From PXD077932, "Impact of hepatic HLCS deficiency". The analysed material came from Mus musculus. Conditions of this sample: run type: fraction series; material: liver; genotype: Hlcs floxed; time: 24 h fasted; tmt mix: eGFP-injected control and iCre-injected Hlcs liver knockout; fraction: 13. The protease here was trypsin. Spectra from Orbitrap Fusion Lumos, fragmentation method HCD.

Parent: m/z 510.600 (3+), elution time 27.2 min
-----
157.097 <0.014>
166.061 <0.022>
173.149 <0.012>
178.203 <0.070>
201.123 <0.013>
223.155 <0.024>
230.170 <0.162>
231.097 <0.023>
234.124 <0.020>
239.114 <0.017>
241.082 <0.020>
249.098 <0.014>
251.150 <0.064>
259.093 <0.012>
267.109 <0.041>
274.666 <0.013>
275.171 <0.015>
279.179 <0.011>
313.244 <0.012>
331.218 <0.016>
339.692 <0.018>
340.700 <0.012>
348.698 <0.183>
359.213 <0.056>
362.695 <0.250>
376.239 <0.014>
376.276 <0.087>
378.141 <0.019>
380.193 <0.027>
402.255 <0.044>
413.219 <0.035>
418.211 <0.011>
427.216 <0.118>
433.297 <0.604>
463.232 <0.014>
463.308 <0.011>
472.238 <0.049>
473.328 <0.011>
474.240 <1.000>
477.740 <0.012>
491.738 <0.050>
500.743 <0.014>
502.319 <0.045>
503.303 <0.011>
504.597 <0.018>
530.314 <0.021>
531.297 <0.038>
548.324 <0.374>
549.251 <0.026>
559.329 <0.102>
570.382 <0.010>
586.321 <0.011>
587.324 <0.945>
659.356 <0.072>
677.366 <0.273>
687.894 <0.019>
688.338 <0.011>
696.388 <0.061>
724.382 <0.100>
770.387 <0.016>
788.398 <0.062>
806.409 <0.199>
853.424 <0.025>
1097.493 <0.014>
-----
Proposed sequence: (+229.16)-EDLHEEDGK(+229.16), 0.99
Modified residues: a TMT 6/10/11-plex tag on the N-terminus and a TMT 6/10/11-plex tag on K9; Chemical formula: C59[13C]8H106N14[15N]2O24; Calculated monoisotopic mass: 1528.7775 Da; Explained intensity: 88%; Bonds covered: 8 of 8; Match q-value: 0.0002; Taxon: Mus musculus; Measured neutral mass: 1528.778 Da
Interpreted peaks:
-----
157.097 <0.014> <?>
166.061 <0.022> <?>
173.149 <0.012> <?>
178.203 <0.070> <?>
201.123 <0.013> <?>
223.155 <0.024> <internal LH-CO>
230.170 <0.162> <cleaved tag>
231.097 <0.023> <internal EE-CO>
234.124 <0.020> <?>
239.114 <0.017> <internal HE-CO>
241.082 <0.020> <internal EE-H2O>
249.098 <0.014> <internal HE-H2O>
251.150 <0.064> <internal LH>
259.093 <0.012> <internal EE>
267.109 <0.041> <internal HE>
274.666 <0.013> <y3++>
275.171 <0.015> <?>
279.179 <0.011> <?>
313.244 <0.012> <?>
331.218 <0.016> <a1>
339.692 <0.018> <?>
340.700 <0.012> <?>
348.698 <0.183> <?>
359.213 <0.056> <b1>
362.695 <0.250> <b4++>
376.239 <0.014> <?>
376.276 <0.087> <y1>
378.141 <0.019> <?>
380.193 <0.027> <internal LHE>
402.255 <0.044> <?>
413.219 <0.035> <?>
418.211 <0.011> <b5-H2O++>
427.216 <0.118> <b5++>
433.297 <0.604> <y2>
463.232 <0.014> <y6-H2O++>
463.308 <0.011> <?>
472.238 <0.049> <y6++>
473.328 <0.011> <?>
474.240 <1.000> <b2>
477.740 <0.012> <?>
491.738 <0.050> <b6++>
500.743 <0.014> <?>
502.319 <0.045> <?>
503.303 <0.011> <?>
504.597 <0.018> <parent-H2O+++>
530.314 <0.021> <y3-H2O>
531.297 <0.038> <y3-NH3>
548.324 <0.374> <y3>
549.251 <0.026> <b7++>
559.329 <0.102> <a3>
570.382 <0.010> <?>
586.321 <0.011> <?>
587.324 <0.945> <b3>
659.356 <0.072> <y4-H2O>
677.366 <0.273> <y4>
687.894 <0.019> <?>
688.338 <0.011> <?>
696.388 <0.061> <a4>
724.382 <0.100> <b4>
770.387 <0.016> <?>
788.398 <0.062> <y5-H2O>
806.409 <0.199> <y5>
853.424 <0.025> <b5>
1097.493 <0.014> <b7>
-----